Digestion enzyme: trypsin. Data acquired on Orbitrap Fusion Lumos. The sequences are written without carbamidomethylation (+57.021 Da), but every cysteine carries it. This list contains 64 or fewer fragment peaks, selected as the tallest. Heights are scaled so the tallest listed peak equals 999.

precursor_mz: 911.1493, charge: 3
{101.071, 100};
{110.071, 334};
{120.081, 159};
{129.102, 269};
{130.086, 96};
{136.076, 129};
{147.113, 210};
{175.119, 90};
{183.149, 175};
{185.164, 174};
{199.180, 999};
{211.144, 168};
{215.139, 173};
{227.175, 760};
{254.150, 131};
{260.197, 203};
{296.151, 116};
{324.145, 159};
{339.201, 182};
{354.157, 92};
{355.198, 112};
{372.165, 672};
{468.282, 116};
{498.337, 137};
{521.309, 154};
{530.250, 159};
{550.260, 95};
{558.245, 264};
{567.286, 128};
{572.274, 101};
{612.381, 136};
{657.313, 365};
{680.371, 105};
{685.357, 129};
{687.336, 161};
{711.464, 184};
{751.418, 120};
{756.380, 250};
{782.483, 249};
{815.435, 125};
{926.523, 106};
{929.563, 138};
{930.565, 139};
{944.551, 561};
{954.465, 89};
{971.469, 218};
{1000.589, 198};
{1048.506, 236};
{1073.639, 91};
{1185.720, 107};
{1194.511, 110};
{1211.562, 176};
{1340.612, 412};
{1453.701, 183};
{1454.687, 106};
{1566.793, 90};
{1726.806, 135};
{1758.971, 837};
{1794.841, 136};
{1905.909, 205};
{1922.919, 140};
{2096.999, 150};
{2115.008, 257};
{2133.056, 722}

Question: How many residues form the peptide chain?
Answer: 23 amino acid residues.

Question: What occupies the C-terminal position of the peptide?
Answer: The residue is lysine (K).

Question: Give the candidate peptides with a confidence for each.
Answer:
1. IILTGTPLQNNLIEYHCMVNFIK | high, 99%

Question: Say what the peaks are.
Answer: 101.07 = Imm-Q | 110.07 = Imm-H | 120.08 = Imm-F | 129.10 = y1-H2O | 130.09 = y1-NH3 | 136.08 = Imm-Y | 147.11 = y1 | 199.18 = a2 | 227.18 = b2 | 260.20 = y2 | 339.20 = internal PLQ | 521.31 = y4 | 567.29 = internal PLQNN | 680.37 = internal PLQNNL | 751.42 = y6 | 1048.51 = y8 | 1211.56 = y9 | 1340.61 = y10 | 1453.70 = y11 | 1566.79 = y12 | 1794.84 = y14 | 1905.91 = y15-NH3 | 1922.92 = y15 | 2133.06 = y17

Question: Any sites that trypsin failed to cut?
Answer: Zero.

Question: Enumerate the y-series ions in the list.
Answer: y1, y2, y4, y6, y8, y9, y10, y11, y12, y14, y15 and y17.

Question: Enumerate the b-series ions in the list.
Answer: b2.